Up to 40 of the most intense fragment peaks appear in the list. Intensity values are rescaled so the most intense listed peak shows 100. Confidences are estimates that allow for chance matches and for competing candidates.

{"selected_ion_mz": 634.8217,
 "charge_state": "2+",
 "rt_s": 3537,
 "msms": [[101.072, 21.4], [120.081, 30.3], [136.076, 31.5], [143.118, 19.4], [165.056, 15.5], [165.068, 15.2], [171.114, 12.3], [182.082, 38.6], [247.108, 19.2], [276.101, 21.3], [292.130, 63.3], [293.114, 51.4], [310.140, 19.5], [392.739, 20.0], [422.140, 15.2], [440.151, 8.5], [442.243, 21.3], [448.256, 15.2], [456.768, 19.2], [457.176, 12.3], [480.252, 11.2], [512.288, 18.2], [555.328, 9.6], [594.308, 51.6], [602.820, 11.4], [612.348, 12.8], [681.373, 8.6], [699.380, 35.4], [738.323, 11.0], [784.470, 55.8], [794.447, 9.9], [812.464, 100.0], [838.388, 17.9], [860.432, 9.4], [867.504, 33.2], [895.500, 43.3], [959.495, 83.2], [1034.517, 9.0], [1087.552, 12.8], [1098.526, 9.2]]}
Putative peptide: VADRLGSLM(ox)QY, probability 0.99
Modifications: oxidation on M9
Calculated mass: 1267.6231 Da
Mass error: +4.5 ppm
Matched intensity: 71%
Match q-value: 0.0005
Organism: Homo sapiens
Neutral mass: 1267.629 Da
Stretches of unproven order: V1-A2, D3-R4
Fragment matches: Imm-Q (101.072); Imm-Y (136.076); a2 (143.118); b2 (171.114); y1 (182.082); int. M(ox)Q (276.101); y2-H2O (292.130); y2-NH3 (293.114); y2 (310.140); y3-NH3 (440.151); b4 (442.243); y3 (457.176); b9 2+ (480.252); b5 (555.328); prec-CH4SO 2+ (602.820); b6 (612.348); b7-H2O (681.373); b7 (699.380); a8 (784.470); b8-H2O (794.447); b8 (812.464); b9-CH4SO (895.500); b9 (959.495); b10 (1087.552); y9 (1098.526)

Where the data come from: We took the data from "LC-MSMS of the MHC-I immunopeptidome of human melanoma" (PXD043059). The sample material stems from Homo sapiens. Experimental condition: extract: MHC class I immunoprecipitated peptides. Protease: none. The measurements were made on orbitrap.